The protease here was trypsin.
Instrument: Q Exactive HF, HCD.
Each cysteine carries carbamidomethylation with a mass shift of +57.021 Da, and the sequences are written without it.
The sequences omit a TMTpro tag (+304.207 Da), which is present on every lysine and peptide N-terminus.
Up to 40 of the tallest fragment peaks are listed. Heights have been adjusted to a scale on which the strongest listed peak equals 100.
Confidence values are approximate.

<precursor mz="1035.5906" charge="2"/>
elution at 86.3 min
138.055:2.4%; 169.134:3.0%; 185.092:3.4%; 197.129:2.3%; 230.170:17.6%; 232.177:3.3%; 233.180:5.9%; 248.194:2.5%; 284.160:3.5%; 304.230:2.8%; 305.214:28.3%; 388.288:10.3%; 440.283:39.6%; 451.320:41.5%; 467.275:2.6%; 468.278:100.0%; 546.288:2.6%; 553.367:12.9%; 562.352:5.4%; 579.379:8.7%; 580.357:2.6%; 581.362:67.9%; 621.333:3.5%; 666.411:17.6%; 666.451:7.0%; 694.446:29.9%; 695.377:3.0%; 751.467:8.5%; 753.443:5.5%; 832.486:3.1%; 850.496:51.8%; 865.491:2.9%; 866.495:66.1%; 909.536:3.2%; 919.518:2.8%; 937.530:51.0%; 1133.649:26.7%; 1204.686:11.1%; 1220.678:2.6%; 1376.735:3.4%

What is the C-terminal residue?
Lysine (K).

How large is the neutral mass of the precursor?
With 1.00728 as the proton mass, (m/z − 1.00728) × 2 = 2069.167 Da.

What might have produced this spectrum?
YLLGN[+0.9840]APVSPSSQK [99%]

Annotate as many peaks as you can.
b(1) (468.278), b(2) (581.362), b(5) (866.495), y(5) (850.496), b(6) (937.530), y(1) (451.320), a(1) (440.283), b(3) (694.446), intact tag (305.214), b(8) (1133.649), y(3) (666.411), a(2) (553.367), y(9) (1204.686), y(2) (579.379), b(4) (751.467), a(3) (666.451), y(4) (753.443), y(2)-NH3 (562.352), internal PVS (284.160), internal SP (185.092), y(11) (1376.735), a(6) (909.536), y(5)-H2O (832.486), internal PV-CO (169.134), b(6)-H2O (919.518), b(9) (1220.678), internal PV (197.129)

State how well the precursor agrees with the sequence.
Expected m/z 1035.5900; deviation +0.6 ppm.